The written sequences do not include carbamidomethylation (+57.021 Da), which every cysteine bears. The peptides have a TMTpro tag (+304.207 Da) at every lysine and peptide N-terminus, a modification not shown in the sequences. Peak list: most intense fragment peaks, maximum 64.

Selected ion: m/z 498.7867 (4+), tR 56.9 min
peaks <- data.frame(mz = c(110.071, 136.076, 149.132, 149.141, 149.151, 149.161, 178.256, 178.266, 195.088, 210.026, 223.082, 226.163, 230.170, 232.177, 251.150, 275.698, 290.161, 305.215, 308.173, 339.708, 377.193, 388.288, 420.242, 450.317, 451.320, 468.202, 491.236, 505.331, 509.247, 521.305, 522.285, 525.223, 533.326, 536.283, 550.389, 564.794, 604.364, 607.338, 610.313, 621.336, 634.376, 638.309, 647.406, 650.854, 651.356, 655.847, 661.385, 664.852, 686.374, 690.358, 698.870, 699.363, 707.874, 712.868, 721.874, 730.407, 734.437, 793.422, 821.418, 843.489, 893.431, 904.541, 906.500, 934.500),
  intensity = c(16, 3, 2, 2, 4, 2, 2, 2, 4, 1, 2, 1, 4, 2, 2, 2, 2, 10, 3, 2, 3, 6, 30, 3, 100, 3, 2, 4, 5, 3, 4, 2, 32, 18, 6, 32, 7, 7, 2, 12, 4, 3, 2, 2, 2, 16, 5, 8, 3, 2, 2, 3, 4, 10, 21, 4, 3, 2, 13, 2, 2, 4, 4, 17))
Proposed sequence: DLAGCIHGLSNVK
Probability: 0.99
Mods: only the fixed ones; Molecular formula: C74[13C]14H148N20[15N]4O25S; Error: +2.9 ppm; Share of listed intensity explained: 82%; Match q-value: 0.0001; Protein's organism: Mus musculus; Order not shown by the fragments: none
Identified fragments:
451.320 → y1
533.326 → b2
564.794 → b8²⁺
420.242 → b1
721.874 → b11²⁺
536.283 → b7²⁺
934.500 → b6
110.071 → imm(H)
655.847 → b10-H2O²⁺
821.418 → b5
621.336 → b9²⁺
305.215 → tag ion
712.868 → b11-H2O²⁺
664.852 → b10²⁺
604.364 → b3
550.389 → y2
661.385 → b4
195.088 → HG internal
906.500 → a6
730.407 → y11²⁺
904.541 → y6-NH3
505.331 → a2
521.305 → y7-NH3²⁺
686.374 → y10-NH3²⁺
308.173 → IHG internal
734.437 → y4-NH3
468.202 → GCIH internal
793.422 → a5
647.406 → y3-NH3
275.698 → y2²⁺
251.150 → IH internal
226.163 → y1²⁺

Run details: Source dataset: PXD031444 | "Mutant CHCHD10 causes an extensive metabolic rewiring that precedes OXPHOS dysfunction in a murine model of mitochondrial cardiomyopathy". Source species: Mus musculus. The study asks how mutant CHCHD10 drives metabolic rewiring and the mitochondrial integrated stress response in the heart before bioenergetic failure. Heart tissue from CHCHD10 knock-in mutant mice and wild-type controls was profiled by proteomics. Sample details: material: heart. Proteolytic enzyme: trypsin. Acquired on Orbitrap Fusion Lumos with HCD.